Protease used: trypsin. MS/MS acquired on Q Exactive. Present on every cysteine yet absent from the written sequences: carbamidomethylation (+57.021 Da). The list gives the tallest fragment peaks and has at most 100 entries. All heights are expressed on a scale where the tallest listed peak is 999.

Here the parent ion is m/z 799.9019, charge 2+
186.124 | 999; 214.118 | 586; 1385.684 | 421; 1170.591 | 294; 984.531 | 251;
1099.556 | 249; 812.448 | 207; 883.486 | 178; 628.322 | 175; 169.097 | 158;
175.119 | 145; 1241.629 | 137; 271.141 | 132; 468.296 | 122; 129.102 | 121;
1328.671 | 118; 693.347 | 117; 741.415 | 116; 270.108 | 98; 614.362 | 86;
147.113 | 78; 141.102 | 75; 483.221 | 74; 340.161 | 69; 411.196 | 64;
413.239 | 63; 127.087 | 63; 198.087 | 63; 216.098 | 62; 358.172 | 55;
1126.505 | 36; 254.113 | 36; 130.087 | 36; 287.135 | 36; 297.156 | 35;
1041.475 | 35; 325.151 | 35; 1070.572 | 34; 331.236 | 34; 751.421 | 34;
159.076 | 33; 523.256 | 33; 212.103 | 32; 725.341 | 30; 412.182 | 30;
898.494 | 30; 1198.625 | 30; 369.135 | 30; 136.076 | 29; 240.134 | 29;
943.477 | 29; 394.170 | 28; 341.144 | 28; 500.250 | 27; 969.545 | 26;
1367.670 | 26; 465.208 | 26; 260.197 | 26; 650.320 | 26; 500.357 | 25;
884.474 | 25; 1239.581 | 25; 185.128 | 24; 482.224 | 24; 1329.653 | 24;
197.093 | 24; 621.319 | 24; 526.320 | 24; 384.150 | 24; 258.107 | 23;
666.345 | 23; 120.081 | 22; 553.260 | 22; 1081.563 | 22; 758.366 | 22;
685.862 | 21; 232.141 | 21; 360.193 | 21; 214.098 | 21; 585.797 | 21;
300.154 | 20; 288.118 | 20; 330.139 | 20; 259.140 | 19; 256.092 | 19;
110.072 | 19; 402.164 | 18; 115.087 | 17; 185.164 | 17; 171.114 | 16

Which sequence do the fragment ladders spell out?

Neutral precursor mass: 1597.789 Da, from m/z 799.9019 at charge 2+.

y series, C-terminal end first, starting from the mass of water plus a proton (19.018):
y1 147.113: +128.095 = K
y2 260.197: +113.084 = L/I
y3 331.236: +71.039 = A
y4 468.296: +137.060 = H
y5 628.322: +160.026 = C(+57.02)
y6 741.415: +113.093 = L/I
y7 812.448: +71.033 = A
y8 883.486: +71.038 = A
y9 984.531: +101.045 = T
y10 1099.556: +115.025 = D
y11 1170.591: +71.035 = A
y12 1241.629: +71.038 = A
y13 1328.671: +87.042 = S
y14 1385.684: +57.013 = G
What remains between the final y ion and the whole peptide (MH+)? 213.11 = possibly G + R, or N + V

We read the b series from the N-terminus, starting from a proton (1.007):
b2 214.118: +213.111 = possibly G + R, or N + V
b3 271.141: +57.023 = G
b4 358.172: +87.031 = S
b6 500.250: +142.078 = a mass that would fit A + A

These singly charged ions give only part of the sequence: <gap 213.111>GSAADTAALCHALK. I and L are not distinguished.

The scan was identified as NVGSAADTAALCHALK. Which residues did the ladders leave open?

NV weighs 213.111, for the gap of 213.111.
Total: 1597.788 Da calculated, 1597.789 Da from the precursor.

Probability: 0.99
Matched peaks: y1 147.113, y2 260.197, y3 331.236, y4 468.296, y5 628.322, y6 741.415, y7 812.448, y8 883.486, y9 984.531, y10 1099.556, y11 1170.591, y11++ 585.797, y12 1241.629, y12++ 621.319, y13 1328.671, y14 1385.684, y14++ 693.347, b2 214.118, b3 271.141, b4 358.172, b6 500.250, y1-H2O 129.102, y1-NH3 130.087, y10-H2O 1081.563, y14-H2O 1367.670, b2-NH3 197.093, b3-NH3 254.113, b4-H2O 340.161, b4-NH3 341.144, b5-H2O 411.196, b5-NH3 412.182, b6-NH3 483.221, a2 186.124, int SA 159.076, int AL 185.128, int GSA-H2O 198.087, int GSA 216.098, int AAD 258.107, int ADT-H2O 270.108, int GSAA 287.135, int ADT 288.118, int CHA 369.135, Imm-H 110.072